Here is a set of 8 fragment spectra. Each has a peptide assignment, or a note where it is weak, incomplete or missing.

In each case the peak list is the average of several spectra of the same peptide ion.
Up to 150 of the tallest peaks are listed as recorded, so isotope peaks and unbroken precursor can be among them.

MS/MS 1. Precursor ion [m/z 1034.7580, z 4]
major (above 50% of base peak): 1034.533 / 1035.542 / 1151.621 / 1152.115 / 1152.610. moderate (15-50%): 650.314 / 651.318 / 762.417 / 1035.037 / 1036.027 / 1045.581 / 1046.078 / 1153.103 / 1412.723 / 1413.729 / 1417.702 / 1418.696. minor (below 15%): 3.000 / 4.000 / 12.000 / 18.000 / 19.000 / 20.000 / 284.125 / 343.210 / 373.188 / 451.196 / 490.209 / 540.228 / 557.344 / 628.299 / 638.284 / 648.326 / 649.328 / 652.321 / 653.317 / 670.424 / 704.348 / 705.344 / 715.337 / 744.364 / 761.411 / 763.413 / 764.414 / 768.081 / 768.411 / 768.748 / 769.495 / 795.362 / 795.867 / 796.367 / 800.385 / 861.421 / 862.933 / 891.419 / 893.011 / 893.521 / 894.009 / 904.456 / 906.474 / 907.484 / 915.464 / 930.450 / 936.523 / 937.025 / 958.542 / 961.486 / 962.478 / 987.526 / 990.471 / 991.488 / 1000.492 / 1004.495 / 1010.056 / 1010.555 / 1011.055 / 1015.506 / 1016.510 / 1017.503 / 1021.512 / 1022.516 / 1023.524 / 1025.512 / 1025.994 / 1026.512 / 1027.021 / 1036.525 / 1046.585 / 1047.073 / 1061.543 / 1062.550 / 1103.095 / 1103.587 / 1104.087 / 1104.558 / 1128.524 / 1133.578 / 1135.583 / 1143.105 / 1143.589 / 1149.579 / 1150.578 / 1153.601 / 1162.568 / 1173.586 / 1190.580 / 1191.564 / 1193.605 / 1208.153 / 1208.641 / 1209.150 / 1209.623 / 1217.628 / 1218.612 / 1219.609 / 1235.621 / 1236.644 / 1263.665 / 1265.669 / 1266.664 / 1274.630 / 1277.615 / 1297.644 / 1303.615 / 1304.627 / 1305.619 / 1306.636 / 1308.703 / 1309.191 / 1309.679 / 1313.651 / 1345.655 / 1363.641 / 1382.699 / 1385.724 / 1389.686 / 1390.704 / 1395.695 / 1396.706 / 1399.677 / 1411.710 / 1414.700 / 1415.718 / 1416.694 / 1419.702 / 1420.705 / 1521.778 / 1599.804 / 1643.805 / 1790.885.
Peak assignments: y8 (958.542), y15++ (893.011), y16++ (936.523), y17++ (1010.056), y18++ (1045.581), y19++ (1103.095), y20++ (1151.621), y20+++ (768.081), y21++ (1208.153), y23++ (1308.703), y25++ (1417.702), y34+++ (1297.644), y20-NH3++ (1143.105), y25-CH4SO++ (1385.724), int PDA (284.125), int PESPE (540.228), int PESPEI (653.317), int PEIFEQ (744.364), y20+++ M+1 (768.411), y20+++ M+2 (768.748), y15++ M+1 (893.521), y15++ M+2 (894.009), y16++ M+1 (937.025), y17++ M+1 (1010.555), y17++ M+2 (1011.055), y18++ M+1 (1046.078), y18++ M+2 (1046.585), y18++ M+3 (1047.073), y19++ M+1 (1103.587), y19++ M+2 (1104.087), y20-NH3++ M+1 (1143.589), y20++ M+1 (1152.115), y20++ M+2 (1152.610), y20++ M+3 (1153.103), y23++ M+1 (1309.191), y23++ M+2 (1309.679)
Call: NMPESPEIFEQAM(+15.99)SNLPDAFSPQLLFLDADRNTLIR 75% / NM(+15.99)PESPEIFEQAMSNLPDAFSPQLLFLDADRNTLIR 15%
These differ only in where the modification sits.

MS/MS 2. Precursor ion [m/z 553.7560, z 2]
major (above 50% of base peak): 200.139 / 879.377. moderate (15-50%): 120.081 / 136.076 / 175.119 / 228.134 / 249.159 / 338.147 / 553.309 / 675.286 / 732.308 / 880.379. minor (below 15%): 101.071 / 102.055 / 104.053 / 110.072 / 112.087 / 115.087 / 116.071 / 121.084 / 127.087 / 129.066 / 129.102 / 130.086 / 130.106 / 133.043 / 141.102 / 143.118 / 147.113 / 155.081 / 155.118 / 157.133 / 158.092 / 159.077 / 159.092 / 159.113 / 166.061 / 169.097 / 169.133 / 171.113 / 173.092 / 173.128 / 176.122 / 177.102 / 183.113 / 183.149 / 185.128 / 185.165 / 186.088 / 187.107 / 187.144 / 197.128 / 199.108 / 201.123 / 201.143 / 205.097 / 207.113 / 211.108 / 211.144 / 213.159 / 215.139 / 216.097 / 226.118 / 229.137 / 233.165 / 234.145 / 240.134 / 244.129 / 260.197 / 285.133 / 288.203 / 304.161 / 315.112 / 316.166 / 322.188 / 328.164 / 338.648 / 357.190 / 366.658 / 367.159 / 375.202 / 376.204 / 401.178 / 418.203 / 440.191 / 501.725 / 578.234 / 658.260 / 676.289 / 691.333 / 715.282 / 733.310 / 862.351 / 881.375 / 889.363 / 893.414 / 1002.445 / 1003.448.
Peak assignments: y1 (175.119), y2 (304.161), y3 (418.203), y4 (578.234), y5 (675.286), y5++ (338.147), y6 (732.308), y6++ (366.658), y7 (879.377), y7++ (440.191), b2 (228.134), b3 (375.202), y1-NH3 (158.092), y3-NH3 (401.178), y5-NH3 (658.260), y6-NH3 (715.282), y7-NH3 (862.351), b2-NH3 (211.108), b3-H2O (357.190), a2 (200.139), int GP-CO (127.087), int GP (155.081), int FG-CO (177.102), int FG (205.097), int GPC(+57.02) (315.112), immonium E (102.055), immonium R-NH3 (112.087), immonium F (120.081), immonium C(cam) (133.043), immonium F M+1 (121.084), y1 M+1 (176.122), a2 M+1 (201.143), b2 M+1 (229.137), y5++ M+1 (338.648), y6++ M+1 (367.159), b3 M+1 (376.204), y5 M+1 (676.289), y6 M+1 (733.310), y7 M+1 (880.379), y7 M+2 (881.375)
Call: NIFGPC(+57.02)NER 99%
Modified residues: carbamidomethylation on C6
Monoisotopic mass: 1105.4975 Da
Order not shown by the fragments: N1-I2

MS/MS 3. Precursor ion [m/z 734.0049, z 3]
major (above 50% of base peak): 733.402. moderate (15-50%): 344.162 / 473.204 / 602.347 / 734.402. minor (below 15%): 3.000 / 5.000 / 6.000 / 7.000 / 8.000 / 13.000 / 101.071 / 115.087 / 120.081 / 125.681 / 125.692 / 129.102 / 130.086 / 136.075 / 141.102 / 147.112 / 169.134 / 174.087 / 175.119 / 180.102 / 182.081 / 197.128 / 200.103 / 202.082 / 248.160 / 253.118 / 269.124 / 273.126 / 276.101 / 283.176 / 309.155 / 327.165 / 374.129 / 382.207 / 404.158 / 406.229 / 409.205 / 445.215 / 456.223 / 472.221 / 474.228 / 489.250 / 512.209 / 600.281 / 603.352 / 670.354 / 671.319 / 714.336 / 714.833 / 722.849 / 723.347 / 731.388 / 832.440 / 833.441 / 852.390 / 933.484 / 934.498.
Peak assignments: y1 (147.112), y2 (248.160), y4 (406.229), y6 (602.347), y7 (731.388), y8 (832.440), y9 (933.484), y14++ (723.347), b2 (202.082), b4 (374.129), b10 (852.390), y1-H2O (129.102), y1-NH3 (130.086), y14-H2O++ (714.336), y14-NH3++ (714.833), a2 (174.087), y6 M+1 (603.352), y8 M+1 (833.441), y9 M+1 (934.498)
Call: NSGDAPAAAPGN(+0.98)NETTEPVGTTK 55% / NSGDAPAAAPGNN(+0.98)ETTEPVGTTK 40%
These differ only in where the modification sits.

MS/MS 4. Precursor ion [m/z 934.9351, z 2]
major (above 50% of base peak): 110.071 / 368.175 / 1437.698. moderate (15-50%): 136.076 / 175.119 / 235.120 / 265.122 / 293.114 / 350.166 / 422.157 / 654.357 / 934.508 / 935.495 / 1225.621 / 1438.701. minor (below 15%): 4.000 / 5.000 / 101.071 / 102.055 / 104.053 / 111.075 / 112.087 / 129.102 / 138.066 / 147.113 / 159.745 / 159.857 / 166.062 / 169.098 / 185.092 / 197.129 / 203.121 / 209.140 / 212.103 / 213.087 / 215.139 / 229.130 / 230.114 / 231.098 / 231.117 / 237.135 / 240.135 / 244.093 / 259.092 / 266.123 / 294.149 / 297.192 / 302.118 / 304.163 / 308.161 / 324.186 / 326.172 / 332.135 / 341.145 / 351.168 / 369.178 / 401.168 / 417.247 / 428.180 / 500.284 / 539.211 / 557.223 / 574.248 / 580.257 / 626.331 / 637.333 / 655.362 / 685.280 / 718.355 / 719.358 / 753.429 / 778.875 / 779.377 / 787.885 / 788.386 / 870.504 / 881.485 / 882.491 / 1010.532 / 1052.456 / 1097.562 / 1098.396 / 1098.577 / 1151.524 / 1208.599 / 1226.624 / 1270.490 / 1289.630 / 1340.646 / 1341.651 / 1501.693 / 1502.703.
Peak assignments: y1 (175.119), y2 (304.163), y3 (417.247), y6 (718.355), y11 (1289.630), y13 (1501.693), b3 (368.175), b5 (580.257), b9 (1052.456), b10 (1151.524), y4-CH4SO (500.284), y6-CH4SO (654.357), y7-CH4SO (753.429), y8-CH4SO (881.485), y9-CH4SO (1010.532), y10-CH4SO (1097.562), y11-CH4SO (1225.621), y12-CH4SO (1340.646), y13-CH4SO (1437.698), b3-H2O (350.166), a2 (203.121), int PGM(+15.99) (302.118), int PDQ (341.145), int PDQS (428.180), int PDQSE (557.223), int PDQSEQ (685.280), immonium Q (101.071), immonium E (102.055), immonium M (104.053), immonium H (110.071), immonium R-NH3 (112.087), immonium H M+1 (111.075), b3-H2O M+1 (351.168), b3 M+1 (369.178), y6-CH4SO M+1 (655.362), y6 M+1 (719.358), y8-CH4SO M+1 (882.491), y10-CH4SO M+1 (1098.577), y11-CH4SO M+1 (1226.624), y12-CH4SO M+1 (1341.651), y13-CH4SO M+1 (1438.701), y13 M+1 (1502.703)
Call: MVHPDQSEQVPGM(+15.99)IER 90%
Modified residues: oxidation on M13
Monoisotopic mass: 1867.8557 Da
Order not shown by the fragments: M1-H3, P4-D5, Q6-Q9, P11-M13

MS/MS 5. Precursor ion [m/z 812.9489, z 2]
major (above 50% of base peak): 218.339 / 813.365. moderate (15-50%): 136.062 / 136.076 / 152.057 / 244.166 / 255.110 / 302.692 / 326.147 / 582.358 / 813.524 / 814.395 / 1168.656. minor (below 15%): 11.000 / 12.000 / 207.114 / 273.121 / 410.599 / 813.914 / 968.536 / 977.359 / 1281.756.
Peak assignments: y2 (244.166), y5 (582.358), y8 (968.536), y10 (1168.656), y11 (1281.756), b3 (273.121), b3-H2O (255.110), b4-H2O (326.147)
Call: NGTAISLEEKPLQPK 90%
Modified residues: none
Monoisotopic mass: 1623.8832 Da
Order not shown by the fragments: N1-T3, S6-L7, E8-K10, P11-Q13, P14-K15

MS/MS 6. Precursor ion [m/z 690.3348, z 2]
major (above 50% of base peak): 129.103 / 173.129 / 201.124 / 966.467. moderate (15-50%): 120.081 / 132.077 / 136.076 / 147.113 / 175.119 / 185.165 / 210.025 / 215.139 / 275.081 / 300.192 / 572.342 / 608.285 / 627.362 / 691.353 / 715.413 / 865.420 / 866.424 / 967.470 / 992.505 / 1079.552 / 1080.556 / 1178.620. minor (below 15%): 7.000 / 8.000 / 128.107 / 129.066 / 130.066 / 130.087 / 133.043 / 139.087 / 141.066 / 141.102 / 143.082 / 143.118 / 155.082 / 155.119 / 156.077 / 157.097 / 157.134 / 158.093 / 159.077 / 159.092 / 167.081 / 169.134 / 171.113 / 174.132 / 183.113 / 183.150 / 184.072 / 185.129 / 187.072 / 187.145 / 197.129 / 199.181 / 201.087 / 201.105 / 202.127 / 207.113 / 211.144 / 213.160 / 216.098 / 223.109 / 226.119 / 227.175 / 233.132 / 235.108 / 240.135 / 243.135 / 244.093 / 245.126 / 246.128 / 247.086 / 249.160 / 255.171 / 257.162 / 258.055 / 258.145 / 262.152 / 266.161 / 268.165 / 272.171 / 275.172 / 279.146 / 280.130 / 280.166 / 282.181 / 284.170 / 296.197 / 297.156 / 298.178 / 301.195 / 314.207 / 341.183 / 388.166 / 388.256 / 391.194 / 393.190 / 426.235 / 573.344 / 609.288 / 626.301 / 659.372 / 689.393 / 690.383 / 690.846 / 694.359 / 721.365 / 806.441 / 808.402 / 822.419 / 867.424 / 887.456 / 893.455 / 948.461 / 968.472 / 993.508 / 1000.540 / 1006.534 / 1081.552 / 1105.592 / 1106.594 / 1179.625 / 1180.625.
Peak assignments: y1 (147.113), y2 (275.172), y3 (388.256), y5 (572.342), y6 (659.372), y7 (806.441), y9 (992.505), y10 (1105.592), b2 (275.081), b3 (388.166), y1-H2O (129.103), y1-NH3 (130.087), y2-H2O (257.162), y2-NH3 (258.145), b2-NH3 (258.055), a2 (247.086), immonium F (120.081), immonium C(cam) (133.043), y5 M+1 (573.344), y9 M+1 (993.508), y10 M+1 (1106.594)
Call: NC(+57.02)LGEFSPSLQK 99%
Modified residues: carbamidomethylation on C2
Monoisotopic mass: 1378.6551 Da
Order not shown by the fragments: N1-C2, G4-E5, P8-S9

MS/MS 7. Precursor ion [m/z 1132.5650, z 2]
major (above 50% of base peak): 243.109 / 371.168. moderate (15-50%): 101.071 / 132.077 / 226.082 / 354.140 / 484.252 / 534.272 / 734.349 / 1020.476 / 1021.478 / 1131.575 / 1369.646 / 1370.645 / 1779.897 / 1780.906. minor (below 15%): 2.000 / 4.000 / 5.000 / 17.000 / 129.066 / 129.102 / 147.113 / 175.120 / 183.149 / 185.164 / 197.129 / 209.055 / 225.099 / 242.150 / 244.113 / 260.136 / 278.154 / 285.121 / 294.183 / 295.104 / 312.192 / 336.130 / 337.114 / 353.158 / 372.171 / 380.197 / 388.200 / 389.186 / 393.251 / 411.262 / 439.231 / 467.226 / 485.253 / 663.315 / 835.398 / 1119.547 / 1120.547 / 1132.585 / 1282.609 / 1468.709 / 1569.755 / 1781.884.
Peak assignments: y1 (147.113), y2 (278.154), y5 (534.272), y6 (663.315), y7 (734.349), y8 (835.398), y10 (1020.476), y11 (1119.547), y12 (1282.609), y13 (1369.646), y14 (1468.709), y15 (1569.755), y17 (1779.897), b2 (243.109), y1-H2O (129.102), y3-H2O (388.200), y3-NH3 (389.186), b2-H2O (225.099), b2-NH3 (226.082), b3-H2O (354.140), b4-H2O (467.226), int GA (129.066), int PLT-H2O (294.183), int PLT (312.192), int PLTV (411.262), immonium Q (101.071), b2 M+1 (244.113), y10 M+1 (1021.478), y11 M+1 (1120.547), y13 M+1 (1370.645), y17 M+1 (1780.906), y17 M+2 (1781.884)
Call: NQQ(+0.98)LPLTVSYVGQTAEGAQMK 55% / N(+0.98)QQLPLTVSYVGQTAEGAQMK 40%
These differ only in where the modification sits.

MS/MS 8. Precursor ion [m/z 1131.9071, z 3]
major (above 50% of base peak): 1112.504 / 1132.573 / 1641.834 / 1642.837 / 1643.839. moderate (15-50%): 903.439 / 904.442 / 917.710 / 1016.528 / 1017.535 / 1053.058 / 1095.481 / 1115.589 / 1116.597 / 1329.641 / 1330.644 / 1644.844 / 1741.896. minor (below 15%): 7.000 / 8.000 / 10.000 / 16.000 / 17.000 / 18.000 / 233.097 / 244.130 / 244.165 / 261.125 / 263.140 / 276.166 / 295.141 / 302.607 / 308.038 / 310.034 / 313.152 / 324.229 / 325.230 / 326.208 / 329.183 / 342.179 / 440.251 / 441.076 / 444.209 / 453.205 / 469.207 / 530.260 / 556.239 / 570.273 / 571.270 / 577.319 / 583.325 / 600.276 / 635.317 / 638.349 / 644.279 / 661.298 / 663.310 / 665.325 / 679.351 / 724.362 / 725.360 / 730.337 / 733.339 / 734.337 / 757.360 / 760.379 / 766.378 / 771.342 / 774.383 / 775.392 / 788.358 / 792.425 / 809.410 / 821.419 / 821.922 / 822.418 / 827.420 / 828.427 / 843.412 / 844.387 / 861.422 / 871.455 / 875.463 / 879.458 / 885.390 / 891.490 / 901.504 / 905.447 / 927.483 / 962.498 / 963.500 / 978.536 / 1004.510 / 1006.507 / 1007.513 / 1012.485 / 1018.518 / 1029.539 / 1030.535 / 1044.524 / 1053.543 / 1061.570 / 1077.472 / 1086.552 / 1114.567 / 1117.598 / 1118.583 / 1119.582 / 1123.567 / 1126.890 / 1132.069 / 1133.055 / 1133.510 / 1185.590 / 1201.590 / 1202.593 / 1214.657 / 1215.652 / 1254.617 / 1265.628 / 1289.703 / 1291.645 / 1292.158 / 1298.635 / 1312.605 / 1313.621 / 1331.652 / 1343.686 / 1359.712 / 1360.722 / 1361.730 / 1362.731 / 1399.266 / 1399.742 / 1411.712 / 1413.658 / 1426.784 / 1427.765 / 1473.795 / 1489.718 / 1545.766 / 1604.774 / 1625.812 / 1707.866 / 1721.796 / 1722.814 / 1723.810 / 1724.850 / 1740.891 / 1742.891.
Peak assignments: y2 (276.166), y4 (570.273), y5 (733.339), y7 (903.439), y8 (1016.528), y9 (1115.589), y10 (1214.657), y14 (1641.834), y14++ (821.419), y15 (1740.891), y16++ (927.483), b6 (661.298), b7 (774.383), b8 (861.422), b6-NH3 (644.279), b7-NH3 (757.360), b8-H2O (843.412), b8-NH3 (844.387), b10-NH3 (1012.485), b13-H2O (1312.605), int PSQ-H2O (295.141), int PSQ (313.152), int PII (324.229), int NNI (342.179), int PII M+1 (325.230), y5 M+1 (734.337), b7 M+1 (775.392), y14++ M+1 (821.922), y14++ M+2 (822.418), y7 M+1 (904.442), y7 M+2 (905.447), y8 M+1 (1017.535), y9 M+1 (1116.597), y9 M+2 (1117.598), y9 M+3 (1118.583), y10 M+1 (1215.652), b13-H2O M+1 (1313.621), y14 M+1 (1642.837), y14 M+2 (1643.839), y14 M+3 (1644.844)
Call: MSTNNILSPAN(+0.98)GEPIIVPSQDVVLGLYYMTR 98%
Modified residues: deamidation on N11
Monoisotopic mass: 3392.6996 Da
Order not shown by the fragments: M1-I6, P9-I15, P18-D21, G25-L26, Y28-M29, T30-R31

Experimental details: The sample was prepared from Escherichia coli. The data were collected using HCD fragmentation.